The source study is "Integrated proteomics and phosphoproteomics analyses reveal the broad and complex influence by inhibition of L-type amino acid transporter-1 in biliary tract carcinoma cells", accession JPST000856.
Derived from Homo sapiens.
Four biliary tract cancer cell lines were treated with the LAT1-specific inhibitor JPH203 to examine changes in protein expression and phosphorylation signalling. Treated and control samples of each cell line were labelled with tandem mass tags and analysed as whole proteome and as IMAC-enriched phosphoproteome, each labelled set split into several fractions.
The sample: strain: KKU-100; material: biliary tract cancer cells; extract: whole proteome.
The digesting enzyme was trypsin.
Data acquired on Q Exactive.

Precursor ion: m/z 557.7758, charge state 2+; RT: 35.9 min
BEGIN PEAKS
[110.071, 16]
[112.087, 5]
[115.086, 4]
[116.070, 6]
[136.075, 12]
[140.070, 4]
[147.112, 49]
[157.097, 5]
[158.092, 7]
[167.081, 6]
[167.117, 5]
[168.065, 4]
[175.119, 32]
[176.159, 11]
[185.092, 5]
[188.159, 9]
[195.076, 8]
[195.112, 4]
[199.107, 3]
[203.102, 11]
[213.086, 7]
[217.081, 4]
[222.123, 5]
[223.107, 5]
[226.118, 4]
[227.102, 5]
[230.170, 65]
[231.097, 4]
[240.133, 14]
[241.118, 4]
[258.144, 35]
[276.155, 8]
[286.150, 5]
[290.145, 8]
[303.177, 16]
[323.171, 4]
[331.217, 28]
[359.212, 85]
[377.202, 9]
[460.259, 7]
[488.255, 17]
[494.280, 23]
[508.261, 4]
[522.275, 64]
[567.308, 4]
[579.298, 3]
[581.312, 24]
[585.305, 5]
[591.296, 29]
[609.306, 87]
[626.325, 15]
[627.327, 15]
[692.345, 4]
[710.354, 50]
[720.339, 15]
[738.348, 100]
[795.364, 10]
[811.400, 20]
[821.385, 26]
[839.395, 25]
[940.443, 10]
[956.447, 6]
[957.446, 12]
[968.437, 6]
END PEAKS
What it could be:
* (tmt)-M(ox)EDFATR - 0.90
Modifications: a TMT 6/10/11-plex tag on the N-terminus and oxidation on M1 | Precursor error: +3.9 ppm | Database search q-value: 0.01 | Measured neutral mass: 1113.537 Da | Residues whose order the peaks leave open: F4-A5
Peak annotations: 175.119 is y1+, 494.280 is y4+, 609.306 is y5+, 738.348 is y6+, 377.202 is b1+, 839.395 is b5+, 940.443 is b6+, 158.092 is y1-NH3+, 591.296 is y5-H2O+, 720.339 is y6-H2O+, 821.385 is b5-H2O+, 811.400 is a5+, 112.087 is immonium R-NH3